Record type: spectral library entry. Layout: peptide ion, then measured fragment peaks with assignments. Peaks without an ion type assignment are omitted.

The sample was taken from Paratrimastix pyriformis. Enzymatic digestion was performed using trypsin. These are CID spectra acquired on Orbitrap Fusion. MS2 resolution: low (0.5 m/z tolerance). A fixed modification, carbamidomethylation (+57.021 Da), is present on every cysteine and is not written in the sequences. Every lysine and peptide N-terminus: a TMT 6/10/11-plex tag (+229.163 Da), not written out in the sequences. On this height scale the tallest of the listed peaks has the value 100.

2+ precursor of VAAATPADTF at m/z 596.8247
267.21|4 = y2; 400.30|4 = b2; 471.32|3 = b3; 514.34|72 = a4; 542.37|12 = b4; 550.21|43 = y5
551.20|3 = y5 M+1; 587.84|100 = prec-H2O++; 643.39|49 = b5; 644.39|2 = b5 M+1; 926.55|8 = b8
Certainty: firm, 98%

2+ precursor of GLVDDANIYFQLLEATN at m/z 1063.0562
434.29|11 = y4; 547.24|22 = y5; 614.44|13 = b4; 729.44|15 = b5; 914.45|14 = b7; 1027.58|100 = b8
1028.52|21 = b8 M+1; 1190.71|38 = b9; 1191.59|12 = b9 M+1; 1193.78|5 = y10-H2O; 1337.94|19 = b10; 1465.85|29 = b11
1467.04|9 = b11 M+1; 1579.06|43 = b12; 1821.22|27 = b14
Certainty: firm, 99%

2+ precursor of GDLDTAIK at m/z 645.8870
287.28|3 = b1; 376.37|36 = y1; 377.31|2 = y1 M+1; 402.29|49 = b2; 403.16|3 = b2 M+1; 487.36|2 = a3
489.43|18 = y2; 490.39|1 = y2 M+1; 515.31|8 = b3; 560.42|13 = y3; 630.33|100 = b4; 636.85|35 = prec-H2O++
661.46|81 = y4; 662.66|5 = y4 M+1; 731.41|9 = b5; 774.45|3 = a6; 776.48|13 = y5; 777.53|1 = y5 M+1
802.50|24 = b6; 887.48|3 = a7; 889.70|37 = y6; 915.66|28 = b7; 1004.70|4 = y7
Certainty: firm, 99%